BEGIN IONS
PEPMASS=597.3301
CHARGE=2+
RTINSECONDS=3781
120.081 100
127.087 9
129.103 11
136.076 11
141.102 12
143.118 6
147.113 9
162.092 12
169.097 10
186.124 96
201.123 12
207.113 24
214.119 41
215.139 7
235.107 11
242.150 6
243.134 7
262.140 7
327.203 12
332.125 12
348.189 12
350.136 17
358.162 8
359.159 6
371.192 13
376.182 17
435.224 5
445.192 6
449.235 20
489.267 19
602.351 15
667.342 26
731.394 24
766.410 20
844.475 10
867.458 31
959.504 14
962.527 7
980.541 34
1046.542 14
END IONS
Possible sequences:
  NVLTVAFTGSGK | 99%
Precursor error: +0.4 ppm
Explained intensity: 60%
Bonds covered: 7 of 11
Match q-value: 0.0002
Assigned peaks: F immonium (120.081); a2 (186.124); b2 (214.119); y10 (980.541); y9 (867.458); y7 (667.342); y8 (766.410); y5 (449.235); y4 (348.189); b3 (327.203); int. TV (201.123); y1-18 (129.103); y1 (147.113); int. LT (215.139); y10-18 (962.527)
Likely also present: FSDIEILNDK (2+, m/z 597.31): b2 (235.107); y2 (262.140); b3 (350.136); y3 (376.182); y4 (489.267); y5 (602.351); y6 (731.394); y7 (844.475); y8 (959.504); y9 (1046.542)

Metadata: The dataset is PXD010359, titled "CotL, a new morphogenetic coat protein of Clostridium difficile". Biological source: Clostridioides difficile 630. Sample conditions: strain: 630; material: spores; extract: total spore proteins, urea 8 M. Peptides were produced with trypsin as the protease. MS/MS on Q Exactive HF, fragmentation by HCD.